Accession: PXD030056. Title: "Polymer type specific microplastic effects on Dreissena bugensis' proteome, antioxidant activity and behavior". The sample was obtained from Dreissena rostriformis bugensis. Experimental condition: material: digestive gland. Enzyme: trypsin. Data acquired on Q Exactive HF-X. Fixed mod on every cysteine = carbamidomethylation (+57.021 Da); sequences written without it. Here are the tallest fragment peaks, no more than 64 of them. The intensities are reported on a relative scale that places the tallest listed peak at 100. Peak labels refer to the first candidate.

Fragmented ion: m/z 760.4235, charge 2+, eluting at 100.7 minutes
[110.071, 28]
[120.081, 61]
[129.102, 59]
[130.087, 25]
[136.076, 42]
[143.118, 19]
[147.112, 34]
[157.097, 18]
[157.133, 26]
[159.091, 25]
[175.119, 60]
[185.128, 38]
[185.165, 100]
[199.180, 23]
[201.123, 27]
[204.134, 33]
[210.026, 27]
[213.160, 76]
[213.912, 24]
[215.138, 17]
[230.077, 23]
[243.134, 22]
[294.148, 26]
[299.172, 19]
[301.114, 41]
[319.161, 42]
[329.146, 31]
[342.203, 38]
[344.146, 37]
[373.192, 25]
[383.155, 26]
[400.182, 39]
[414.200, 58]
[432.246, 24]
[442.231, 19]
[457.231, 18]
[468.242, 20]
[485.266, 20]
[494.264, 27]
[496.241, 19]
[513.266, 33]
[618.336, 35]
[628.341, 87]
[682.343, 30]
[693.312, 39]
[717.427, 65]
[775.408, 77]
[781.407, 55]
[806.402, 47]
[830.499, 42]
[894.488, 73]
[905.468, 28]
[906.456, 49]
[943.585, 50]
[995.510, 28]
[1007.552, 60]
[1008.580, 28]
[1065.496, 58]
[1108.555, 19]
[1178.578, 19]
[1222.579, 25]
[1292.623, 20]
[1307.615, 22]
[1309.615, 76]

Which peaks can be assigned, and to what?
{"147.112": "y1 +K", "294.148": "y2 +M(+15.99)", "494.264": "y4 +SL", "682.343": "y6 +TS", "781.407": "y7 +V", "894.488": "y8 +I", "185.128": "b2 +IA", "299.172": "b3 +N", "414.200": "b4 +D", "513.266": "b5 +V", "129.102": "y1-H2O", "130.087": "y1-NH3", "830.499": "y8-CH4SO", "943.585": "y9-CH4SO", "496.241": "b5-NH3", "1008.580": "b10-H2O", "157.133": "a2", "301.114": "int AND", "329.146": "int NDV", "400.182": "int ANDV", "442.231": "int NDVI"}

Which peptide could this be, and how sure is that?
IANDVIIVTSSLM(+15.99)K
Estimated confidence: very high, 99%

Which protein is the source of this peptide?
Coatomer subunit gamma (DPMN_129937, A0A9D4JYQ5, Dreissena polymorpha), residues 46 to 59.

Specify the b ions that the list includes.
b2, b3, b4 and b5.